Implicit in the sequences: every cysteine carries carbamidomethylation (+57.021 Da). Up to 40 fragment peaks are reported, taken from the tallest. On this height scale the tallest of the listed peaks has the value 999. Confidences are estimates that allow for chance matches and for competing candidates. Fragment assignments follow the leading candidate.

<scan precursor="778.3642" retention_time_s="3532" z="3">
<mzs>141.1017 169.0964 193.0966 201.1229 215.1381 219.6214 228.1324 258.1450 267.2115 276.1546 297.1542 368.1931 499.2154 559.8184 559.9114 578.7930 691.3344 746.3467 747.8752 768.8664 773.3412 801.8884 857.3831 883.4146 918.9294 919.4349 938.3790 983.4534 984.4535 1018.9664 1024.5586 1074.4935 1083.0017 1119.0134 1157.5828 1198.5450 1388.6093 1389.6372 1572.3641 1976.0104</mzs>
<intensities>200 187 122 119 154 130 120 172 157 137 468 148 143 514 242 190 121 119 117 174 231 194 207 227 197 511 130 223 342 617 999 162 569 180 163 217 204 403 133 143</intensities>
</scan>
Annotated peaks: {"y2+": 276.1546, "y10+": 1388.6093, "y12++": 801.8884, "y14++": 918.9294, "y15++": 983.4534, "y16++": 1018.9664, "y17++": 1083.0017, "b2+": 169.0964, "b3+": 297.1542, "b4+": 368.1931, "b15++": 883.4146, "y2-H2O+": 258.1450, "y17-NH3++": 1074.4935, "a2+": 141.1017}
Call: PAQAEAYTIYCQNRVEYEK
Confidence: very likely
Modifications: only the fixed ones; Share of listed intensity explained: 38%; Bonds covered: 8 of 18; Protein match: SUMO-conjugating enzyme UBC9 (UBE2I, P63279); Order not fixed by the main ion series: P1-A2, A6-Y7, T8-I9, Y10-V15, E16-Y17, E18-K19

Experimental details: This sample is of Homo sapiens origin. Sample details: strain: NB4; material: cells; medium: RPMI-1640; method: label-free nanoLC-MS/MS, Q Exactive, Top10 HCD. Peptides were fragmented with HCD.